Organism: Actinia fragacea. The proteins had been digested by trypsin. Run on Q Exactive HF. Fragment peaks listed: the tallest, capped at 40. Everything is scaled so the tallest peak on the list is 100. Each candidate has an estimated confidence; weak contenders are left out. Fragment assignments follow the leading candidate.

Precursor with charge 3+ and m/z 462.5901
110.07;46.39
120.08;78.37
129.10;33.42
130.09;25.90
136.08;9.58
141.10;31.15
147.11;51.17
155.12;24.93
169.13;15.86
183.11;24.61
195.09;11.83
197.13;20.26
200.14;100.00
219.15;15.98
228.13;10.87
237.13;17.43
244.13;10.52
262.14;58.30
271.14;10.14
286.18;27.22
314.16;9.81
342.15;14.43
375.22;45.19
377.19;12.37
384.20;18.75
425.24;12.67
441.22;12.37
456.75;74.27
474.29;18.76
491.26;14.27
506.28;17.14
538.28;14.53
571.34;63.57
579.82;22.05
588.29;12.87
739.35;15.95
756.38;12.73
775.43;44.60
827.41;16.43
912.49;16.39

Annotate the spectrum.
147.11,y1 +K
262.14,y2 +D
375.22,y3 +I
474.29,y4 +V
571.34,y5 +P
286.18,y5++
775.43,y7 +GF
456.75,y8++ +H
579.82,y10++ +FV
228.13,b2 +NI
129.10,y1-H2O
130.09,y1-NH3
244.13,y2-H2O
200.14,a2
169.13,int. PV-CO
195.09,int. HG
197.13,int. PV
237.13,int. VH
342.15,int. HGF
384.20,int. FVH
425.24,int. PVID
441.22,int. FVHG
110.07,Imm-H
120.08,Imm-F

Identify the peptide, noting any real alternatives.
NIFVHGFPVIDK
Confidence in the match: very high

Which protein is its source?
Uncharacterized protein LOC116290172 (LOC116290172, A0A6P8H9A9, Actinia tenebrosa), residues 229 to 240.

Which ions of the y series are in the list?
y1, y2, y3, y4, y5, y7, y8 and y10.

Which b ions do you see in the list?
b2.

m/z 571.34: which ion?
m/z 571.34 is assigned as y5, that is, the last 5 residues (PVIDK), charge 1+.